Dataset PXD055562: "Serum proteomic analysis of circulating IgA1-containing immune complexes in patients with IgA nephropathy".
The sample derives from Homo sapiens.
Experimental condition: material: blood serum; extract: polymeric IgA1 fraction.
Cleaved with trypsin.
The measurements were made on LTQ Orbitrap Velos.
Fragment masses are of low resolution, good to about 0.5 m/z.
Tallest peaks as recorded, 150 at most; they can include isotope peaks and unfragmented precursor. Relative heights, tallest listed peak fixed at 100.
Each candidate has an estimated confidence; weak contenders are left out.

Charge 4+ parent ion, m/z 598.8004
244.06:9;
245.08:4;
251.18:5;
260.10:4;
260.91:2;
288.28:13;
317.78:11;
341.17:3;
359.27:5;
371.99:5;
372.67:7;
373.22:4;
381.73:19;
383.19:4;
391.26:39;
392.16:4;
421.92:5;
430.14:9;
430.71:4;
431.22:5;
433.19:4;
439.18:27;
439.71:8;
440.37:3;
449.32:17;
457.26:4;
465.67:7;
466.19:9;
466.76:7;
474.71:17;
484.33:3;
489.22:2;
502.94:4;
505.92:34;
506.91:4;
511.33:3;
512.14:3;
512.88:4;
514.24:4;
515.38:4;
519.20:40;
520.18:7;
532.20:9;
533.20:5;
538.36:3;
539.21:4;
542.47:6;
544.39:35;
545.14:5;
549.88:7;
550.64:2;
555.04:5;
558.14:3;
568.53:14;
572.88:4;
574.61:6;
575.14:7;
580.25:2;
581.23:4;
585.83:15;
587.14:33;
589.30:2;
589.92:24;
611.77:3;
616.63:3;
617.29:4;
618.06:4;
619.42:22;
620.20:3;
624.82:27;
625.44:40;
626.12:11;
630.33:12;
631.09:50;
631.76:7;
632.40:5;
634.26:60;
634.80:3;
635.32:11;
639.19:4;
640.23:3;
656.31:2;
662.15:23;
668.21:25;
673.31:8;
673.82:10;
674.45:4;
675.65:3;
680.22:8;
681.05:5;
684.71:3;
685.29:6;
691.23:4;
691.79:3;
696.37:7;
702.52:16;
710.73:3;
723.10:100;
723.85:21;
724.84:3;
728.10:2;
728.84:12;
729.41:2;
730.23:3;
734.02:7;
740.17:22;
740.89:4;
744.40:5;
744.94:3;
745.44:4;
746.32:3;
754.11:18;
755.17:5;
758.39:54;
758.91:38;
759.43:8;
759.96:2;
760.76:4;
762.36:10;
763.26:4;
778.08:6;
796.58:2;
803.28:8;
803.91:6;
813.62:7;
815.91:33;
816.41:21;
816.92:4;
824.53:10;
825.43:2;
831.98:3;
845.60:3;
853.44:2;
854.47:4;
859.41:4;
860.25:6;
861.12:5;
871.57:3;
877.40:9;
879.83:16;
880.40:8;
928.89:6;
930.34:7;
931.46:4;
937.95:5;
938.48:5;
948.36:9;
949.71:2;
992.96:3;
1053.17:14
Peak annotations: 288.28 [y2 +IR]; 391.26 [y3 +C]; 519.20 [y4 +Q]; 634.26 [y5 +D]; 317.78 [y5(2+)]; 762.36 [y6 +Q]; 381.73 [y6(2+)]; 877.40 [y7 +D]; 439.18 [y7(2+)]; 948.36 [y8 +A]; 474.71 [y8(2+)]; 568.53 [b9(2+)]; 624.82 [b10(2+) +L]; 673.82 [b11(2+) +P]; 449.32 [b11(3+)]; 723.10 [b12(2+) +V]; 758.39 [b13(2+) +A]; 505.92 [b13(3+)]; 815.91 [b14(2+) +D]; 544.39 [b14(3+)]; 879.83 [b15(2+) +Q]; 587.14 [b15(3+)]; 668.21 [b17(3+) +DQ]; 1053.17 [b18(2+) +C]; 702.52 [b18(3+)]; 740.17 [b19(3+) +I]; 392.16 [y3+i]; 520.18 [y4+i]; 763.26 [y6+i]
Interpretation: FTDHLKYVMLPVADQDQCIR, 99%
PTMs: none | Elemental formula: C106H166N28O31S2 | Calculated mass: 2391.1715 Da | Error: +0.4 ppm | Intensity explained: 47% | Backbone bonds with an ion: 11 of 19 | From protein: Haptoglobin (HP, P00738) | Protein positions: 292-311